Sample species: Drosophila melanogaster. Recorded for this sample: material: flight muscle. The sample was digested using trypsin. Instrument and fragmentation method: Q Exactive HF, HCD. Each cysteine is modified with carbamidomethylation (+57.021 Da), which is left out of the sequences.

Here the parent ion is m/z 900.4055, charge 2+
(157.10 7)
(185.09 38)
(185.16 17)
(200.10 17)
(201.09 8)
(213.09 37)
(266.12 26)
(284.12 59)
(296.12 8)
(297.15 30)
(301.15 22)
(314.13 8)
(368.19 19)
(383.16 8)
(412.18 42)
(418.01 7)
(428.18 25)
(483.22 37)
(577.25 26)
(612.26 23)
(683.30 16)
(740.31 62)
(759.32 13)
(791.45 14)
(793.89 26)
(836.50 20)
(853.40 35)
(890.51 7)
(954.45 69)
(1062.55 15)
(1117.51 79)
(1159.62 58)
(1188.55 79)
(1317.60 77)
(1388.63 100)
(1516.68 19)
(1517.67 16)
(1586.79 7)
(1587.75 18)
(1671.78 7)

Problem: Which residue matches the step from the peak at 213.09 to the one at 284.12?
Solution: Spacing 71.03 -> alanine (A), residue mass 71.04.

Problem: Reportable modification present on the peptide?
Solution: The answer is no.

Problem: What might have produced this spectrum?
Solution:
1. DPAQAEAYTIYCQNR, 0.99

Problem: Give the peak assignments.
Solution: 185.09 a(2)+; 200.10 AQ internal; 201.09 AE internal; 213.09 b(2)+; 266.12 b(3)-H2O+; 284.12 b(3)+; 297.15 PAQ internal; 368.19 PAQA internal; 412.18 b(4)+; 483.22 b(5)+; 577.25 y(4)+; 612.26 b(6)+; 683.30 b(7)+; 740.31 y(5)+; 853.40 y(6)+; 954.45 y(7)+; 1117.51 y(8)+; 1188.55 y(9)+; 1317.60 y(10)+; 1388.63 y(11)+; 1516.68 y(12)+
Probably co-isolated: IVPSENPGDVTTVETIK, charge 2, m/z 899.98; its peaks: 791.45 y(7)+; 890.51 y(8)+; 1159.62 y(11)+; 1586.79 y(15)+